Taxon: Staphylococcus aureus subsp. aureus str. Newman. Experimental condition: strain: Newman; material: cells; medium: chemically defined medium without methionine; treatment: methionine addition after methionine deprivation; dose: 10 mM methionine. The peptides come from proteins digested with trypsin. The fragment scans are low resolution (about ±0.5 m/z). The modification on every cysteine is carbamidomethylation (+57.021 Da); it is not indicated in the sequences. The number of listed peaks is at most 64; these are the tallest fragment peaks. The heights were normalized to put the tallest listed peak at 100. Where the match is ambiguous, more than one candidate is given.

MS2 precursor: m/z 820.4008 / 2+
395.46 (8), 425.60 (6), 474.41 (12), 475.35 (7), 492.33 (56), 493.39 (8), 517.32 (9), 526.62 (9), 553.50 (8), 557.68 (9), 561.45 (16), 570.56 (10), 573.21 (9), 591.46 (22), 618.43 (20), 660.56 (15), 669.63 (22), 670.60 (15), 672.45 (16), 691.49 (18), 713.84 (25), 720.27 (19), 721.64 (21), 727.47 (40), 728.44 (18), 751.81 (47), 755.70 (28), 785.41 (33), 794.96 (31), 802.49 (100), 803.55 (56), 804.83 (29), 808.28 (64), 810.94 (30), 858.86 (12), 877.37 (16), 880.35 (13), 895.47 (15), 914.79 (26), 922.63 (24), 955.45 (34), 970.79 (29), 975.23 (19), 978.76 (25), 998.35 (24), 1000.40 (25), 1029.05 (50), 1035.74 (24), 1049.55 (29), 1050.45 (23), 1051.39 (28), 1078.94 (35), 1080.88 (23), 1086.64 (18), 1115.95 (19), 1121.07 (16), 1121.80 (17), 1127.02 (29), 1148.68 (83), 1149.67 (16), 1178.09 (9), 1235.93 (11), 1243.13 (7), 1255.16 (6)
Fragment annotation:
395.46,y3 +FTK
591.46,y5 +VP
1035.74,y8 +CFH
1148.68,y9 +L
618.43,y10^2 +S
727.47,y12^2 +FA
1049.55,b9
474.41,y4-H2O or b5-H2O
492.33,y4 or b5
810.94,parent-H2O^2
1050.45,b9 13C
1149.67,y9 13C
Top candidate: ADFASLCFHVPFTK
Probability: 0.99
Modifications: only the fixed ones | Molecular formula: C77H110N18O20S | Monoisotopic mass: 1638.7864 Da | Mass error: +0.4 ppm | Matched intensity: 24% | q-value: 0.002 | Stretches of unproven order: A1-D2, F3-A4, C7-H9, V10-P11, F12-K14